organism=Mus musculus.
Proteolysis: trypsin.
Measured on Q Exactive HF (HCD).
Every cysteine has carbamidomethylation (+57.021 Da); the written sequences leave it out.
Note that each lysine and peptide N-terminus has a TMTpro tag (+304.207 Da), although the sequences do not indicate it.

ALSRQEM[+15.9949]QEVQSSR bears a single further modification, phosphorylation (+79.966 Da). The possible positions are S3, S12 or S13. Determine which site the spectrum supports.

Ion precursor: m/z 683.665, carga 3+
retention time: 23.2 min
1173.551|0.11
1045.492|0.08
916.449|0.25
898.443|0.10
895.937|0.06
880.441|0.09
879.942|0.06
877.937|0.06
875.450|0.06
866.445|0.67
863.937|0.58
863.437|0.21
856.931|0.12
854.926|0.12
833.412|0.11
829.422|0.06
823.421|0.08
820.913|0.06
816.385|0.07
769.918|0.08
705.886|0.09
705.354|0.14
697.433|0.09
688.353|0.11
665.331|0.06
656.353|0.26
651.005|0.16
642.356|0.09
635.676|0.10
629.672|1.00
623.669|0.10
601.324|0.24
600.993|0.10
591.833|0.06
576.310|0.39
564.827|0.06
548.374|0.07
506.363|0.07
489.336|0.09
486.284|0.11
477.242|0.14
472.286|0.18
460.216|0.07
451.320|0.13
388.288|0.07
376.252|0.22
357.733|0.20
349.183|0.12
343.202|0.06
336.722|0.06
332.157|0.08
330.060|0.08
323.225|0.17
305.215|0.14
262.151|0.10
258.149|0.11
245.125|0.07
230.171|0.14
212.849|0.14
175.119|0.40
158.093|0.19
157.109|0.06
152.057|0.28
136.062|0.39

The site is S3: ALS[+79.9663]RQEM[+15.9949]QEVQSSR. The observation of y4 at 477.242, y5 at 576.310 and y6 at 705.354 is consistent with S3 and inconsistent with S12. The modification must be on S3, not on S13, to fit y4 at 477.242, y5 at 576.310 and y6 at 705.354.

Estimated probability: 99%
Assigned peaks:
175.119  y1
262.151  y2
349.183  y3
477.242  y4
576.310  y5
705.354  y6
833.412  y7
376.252  b1
489.336  b2
157.109  y1-H2O
158.093  y1-NH3
245.125  y2-NH3
332.157  y3-NH3
460.216  y4-NH3
816.385  y7-NH3
916.449  y8-CH4SO
1045.492  y9-CH4SO
1173.551  y10-CH4SO
357.733  b4-H3PO4²⁺
486.284  b6-H3PO4²⁺
688.353  b9-H3PO4²⁺
651.005  precursor-H3PO4³⁺
305.215  intact tag